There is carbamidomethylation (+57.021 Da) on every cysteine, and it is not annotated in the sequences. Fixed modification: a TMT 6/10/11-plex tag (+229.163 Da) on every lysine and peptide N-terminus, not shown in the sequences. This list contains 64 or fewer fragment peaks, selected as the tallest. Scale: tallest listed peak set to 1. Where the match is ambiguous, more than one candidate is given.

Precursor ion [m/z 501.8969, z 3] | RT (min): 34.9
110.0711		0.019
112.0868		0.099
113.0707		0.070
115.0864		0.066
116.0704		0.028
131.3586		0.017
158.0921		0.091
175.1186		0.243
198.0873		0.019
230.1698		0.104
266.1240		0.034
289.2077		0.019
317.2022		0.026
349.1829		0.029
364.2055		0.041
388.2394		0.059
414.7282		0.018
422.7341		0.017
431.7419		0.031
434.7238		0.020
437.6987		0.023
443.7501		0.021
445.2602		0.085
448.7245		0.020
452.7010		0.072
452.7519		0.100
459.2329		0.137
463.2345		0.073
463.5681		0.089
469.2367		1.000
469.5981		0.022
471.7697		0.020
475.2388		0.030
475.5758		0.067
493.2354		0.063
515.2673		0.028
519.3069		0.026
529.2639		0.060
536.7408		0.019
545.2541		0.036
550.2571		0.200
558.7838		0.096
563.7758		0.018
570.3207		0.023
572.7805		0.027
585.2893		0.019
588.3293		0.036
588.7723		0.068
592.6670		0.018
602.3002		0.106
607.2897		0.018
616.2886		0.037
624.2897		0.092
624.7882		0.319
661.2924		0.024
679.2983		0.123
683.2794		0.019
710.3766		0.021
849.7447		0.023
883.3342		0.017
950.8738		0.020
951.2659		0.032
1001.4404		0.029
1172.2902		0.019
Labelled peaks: 175.1186 is y1 +R, 349.1829 is y3 +SS, 493.2354 is y5 +GS, 550.2571 is y6 +G, 679.2983 is y7 +E, 317.2022 is b1 +S, 388.2394 is b2 +A, 445.2602 is b3 +G, 158.0921 is y1-NH3, 661.2924 is y7-H2O, 545.2541 is y12-H3PO4 2+, 364.2055 is b6-H3PO4 2+, 529.2639 is b10-H3PO4 2+, 572.7805 is b11-H3PO4 2+, 289.2077 is a1, 469.2367 is precursor-H3PO4 3+, 112.0868 is imm(R-NH3), 230.1698 is intact tag
Best candidate: SAGGS(ph)REGGSSSR, 99%
PTMs: phosphorylation on S5
Molecular formula: C51[13C]4H96N20[15N]O26P
Precursor mass error: +0.7 ppm
Matched intensity: 52%
Bonds covered: 8 of 12
From protein: Uncharacterized protein (CHLRE_01g049300v5, A0A2K3E7X6)

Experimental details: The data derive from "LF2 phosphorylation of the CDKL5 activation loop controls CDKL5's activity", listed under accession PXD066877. The sample is from Chlamydomonas reinhardtii. The study asks how the kinase CDKL5 (LF5) is activated by LF2 and how its loss changes cilia in Chlamydomonas. Purified flagella from wild type and lf5 mutant cells, along with CDKL5 mutant and rescued strains, were compared by TMT-labelled proteomics and phosphoproteomics. Each run holds a TMT mix of several strains. Sample details: method: TMT 6-plex, Q Exactive Plus. The sample was digested using trypsin. Fragmentation by HCD.